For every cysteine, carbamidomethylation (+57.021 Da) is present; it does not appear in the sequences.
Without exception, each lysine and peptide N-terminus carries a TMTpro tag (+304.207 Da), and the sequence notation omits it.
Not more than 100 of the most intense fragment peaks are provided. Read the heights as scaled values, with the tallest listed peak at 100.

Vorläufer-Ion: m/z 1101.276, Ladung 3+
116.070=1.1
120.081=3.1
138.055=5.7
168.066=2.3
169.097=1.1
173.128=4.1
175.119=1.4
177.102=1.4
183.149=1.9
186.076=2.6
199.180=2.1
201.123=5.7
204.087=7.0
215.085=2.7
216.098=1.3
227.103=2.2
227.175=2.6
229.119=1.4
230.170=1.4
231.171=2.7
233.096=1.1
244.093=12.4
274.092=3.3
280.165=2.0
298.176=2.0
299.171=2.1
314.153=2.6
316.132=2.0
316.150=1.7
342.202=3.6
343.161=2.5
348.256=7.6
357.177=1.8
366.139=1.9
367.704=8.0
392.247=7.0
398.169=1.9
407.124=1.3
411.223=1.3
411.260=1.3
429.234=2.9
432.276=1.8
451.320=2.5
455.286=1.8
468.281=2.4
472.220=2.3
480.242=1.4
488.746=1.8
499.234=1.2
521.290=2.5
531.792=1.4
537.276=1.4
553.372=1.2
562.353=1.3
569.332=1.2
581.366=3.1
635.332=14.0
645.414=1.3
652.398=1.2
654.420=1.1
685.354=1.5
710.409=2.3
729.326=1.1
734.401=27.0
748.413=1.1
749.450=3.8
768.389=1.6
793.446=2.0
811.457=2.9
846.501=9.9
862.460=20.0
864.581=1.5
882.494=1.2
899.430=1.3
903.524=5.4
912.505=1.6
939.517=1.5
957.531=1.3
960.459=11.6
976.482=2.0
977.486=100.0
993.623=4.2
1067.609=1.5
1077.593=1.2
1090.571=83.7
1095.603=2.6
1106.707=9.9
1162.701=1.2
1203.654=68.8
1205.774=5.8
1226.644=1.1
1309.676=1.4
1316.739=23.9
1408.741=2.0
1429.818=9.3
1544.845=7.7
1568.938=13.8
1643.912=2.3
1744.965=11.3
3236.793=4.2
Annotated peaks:
  231.171 y2 +VL
  392.247 b1 +S
  521.290 b2 +E
  635.332 b3 +N
  734.401 b4 +V
  862.460 b5 +Q
  977.486 b6 +D
  1090.571 b7 +L
  1203.654 b8 +L
  1316.739 b9 +L
  1429.818 b10 +L
  1544.845 b11 +D
  1643.912 b12 +V
  1744.965 b13 +T
  960.459 b6-17
  1095.603 prec-17^3
  173.128 int VT-28
  199.180 int LL-28
  201.123 int VT
  215.085 int MT-18
  216.098 int EN-28
  227.175 int LL
  229.119 int DL
  233.096 int MT
  244.093 int EN
  280.165 int VTP-18
  298.176 int VTP
  316.150 int DVT
  342.202 int DLL
  343.161 int ENV
  357.177 int QDL
  411.260 int VTPL
  429.234 int LDVT
  455.286 int DLLL
  468.281 int PLSLG
  581.366 int PLSLGI
Call: SENVQDLLLLDVTPLSLGIETAGGVMTVL [65%] or SENVQDLLLLDVTPLSLGEITAGGVMTVL [25%]
The peaks leave doubt about the order of one residue pair.

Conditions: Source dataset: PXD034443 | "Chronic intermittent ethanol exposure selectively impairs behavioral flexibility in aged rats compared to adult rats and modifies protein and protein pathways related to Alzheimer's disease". The sample material stems from Rattus norvegicus. Sample conditions: material: hippocampus; time: aged (70 weeks old at start); tmt mix: ethanol gavage and water gavage rats; fraction: 6. Digestion enzyme: trypsin. For these measurements the instrument was Q Exactive HF.